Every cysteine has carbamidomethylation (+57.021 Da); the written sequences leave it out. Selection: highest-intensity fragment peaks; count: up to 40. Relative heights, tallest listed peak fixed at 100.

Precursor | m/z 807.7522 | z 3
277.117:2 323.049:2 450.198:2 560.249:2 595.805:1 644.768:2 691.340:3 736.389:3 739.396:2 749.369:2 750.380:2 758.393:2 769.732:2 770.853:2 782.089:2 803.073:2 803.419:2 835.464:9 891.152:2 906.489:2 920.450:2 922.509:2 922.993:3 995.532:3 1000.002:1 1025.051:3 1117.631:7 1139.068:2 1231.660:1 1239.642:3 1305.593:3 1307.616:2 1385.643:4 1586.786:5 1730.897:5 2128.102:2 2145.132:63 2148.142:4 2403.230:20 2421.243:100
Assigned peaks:
2421.243: precursor+
2145.132: y18+
835.464: y6+
1730.897: y14+
1586.786: b14+
1385.643: b12-NH3+
736.389: y5+
1305.593: b11+
691.340: b6+
2128.102: b18+
277.117: b2+
922.509: y15++
906.489: y7+
749.369: b13-H2O++
560.249: b5-H2O+
595.805: b10++
1231.660: y10+
Top candidate: EFPGFLENQKDPLAVDK[hydroxyisobutyryl]IM[Oxidation]K [tentative]

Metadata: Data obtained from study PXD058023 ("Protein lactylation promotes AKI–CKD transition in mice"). Taxon: Mus musculus. Recorded for this sample: material: kidney. Enzymatic digestion was performed using trypsin. The experiment used timsTOF Pro as its mass spectrometer. The peak lists were processed by MaxQuant, which moves fragments of known charge to their 1+ m/z.